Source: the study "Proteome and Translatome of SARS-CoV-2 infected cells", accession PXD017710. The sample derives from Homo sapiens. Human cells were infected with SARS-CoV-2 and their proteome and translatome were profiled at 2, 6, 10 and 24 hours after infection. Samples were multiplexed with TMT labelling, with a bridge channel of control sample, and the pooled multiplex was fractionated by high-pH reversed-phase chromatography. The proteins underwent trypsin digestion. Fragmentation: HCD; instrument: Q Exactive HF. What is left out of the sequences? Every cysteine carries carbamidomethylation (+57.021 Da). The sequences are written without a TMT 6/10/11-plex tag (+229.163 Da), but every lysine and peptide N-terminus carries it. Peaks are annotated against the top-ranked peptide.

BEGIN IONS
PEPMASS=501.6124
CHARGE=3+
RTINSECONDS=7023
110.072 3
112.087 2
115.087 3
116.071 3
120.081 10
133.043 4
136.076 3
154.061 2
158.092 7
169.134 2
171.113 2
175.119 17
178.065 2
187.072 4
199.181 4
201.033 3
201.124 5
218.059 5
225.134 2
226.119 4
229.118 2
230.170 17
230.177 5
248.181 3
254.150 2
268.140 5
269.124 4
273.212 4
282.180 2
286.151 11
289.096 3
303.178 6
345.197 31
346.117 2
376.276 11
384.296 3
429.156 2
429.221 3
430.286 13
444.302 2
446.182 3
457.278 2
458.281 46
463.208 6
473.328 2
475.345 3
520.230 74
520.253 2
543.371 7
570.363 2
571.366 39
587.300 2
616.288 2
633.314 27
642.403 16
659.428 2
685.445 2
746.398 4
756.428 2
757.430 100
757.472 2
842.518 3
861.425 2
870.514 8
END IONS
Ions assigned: 175.119 (y1), 303.178 (y2), 463.208 (y3), 520.230 (y4), 633.314 (y5), 746.398 (y6), 861.425 (y7), 345.197 (b1), 458.281 (b2), 571.366 (b3), 642.403 (b4), 757.430 (b5), 870.514 (b6), 158.092 (y1-NH3), 286.151 (y2-NH3), 446.182 (y3-NH3), 616.288 (y5-NH3), 430.286 (a2), 543.371 (a3), 842.518 (a6), 171.113 (int IG), 187.072 (int AD), 201.124 (int DL-CO), 218.059 (int GC), 229.118 (int DL), 289.096 (int CQ), 346.117 (int GCQ), 112.087 (imm. R-NH3), 133.043 (imm. C(cam)), 230.170 (cleaved tag)
Candidate peptides:
1. DLLADLIGCQR 0.99
Modifications: only the fixed ones | Elemental formula: C61[13C]4H112N17[15N]O20S | Error: +1.9 ppm | Share of listed intensity explained: 81% | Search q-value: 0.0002 | Protein match: Serine/threonine-protein kinase PRP4 homolog (PRP4K, Q13523) | Residues: 954-964 | Species: Homo sapiens | Precursor neutral mass: 1501.815 Da | Order taken from the database: none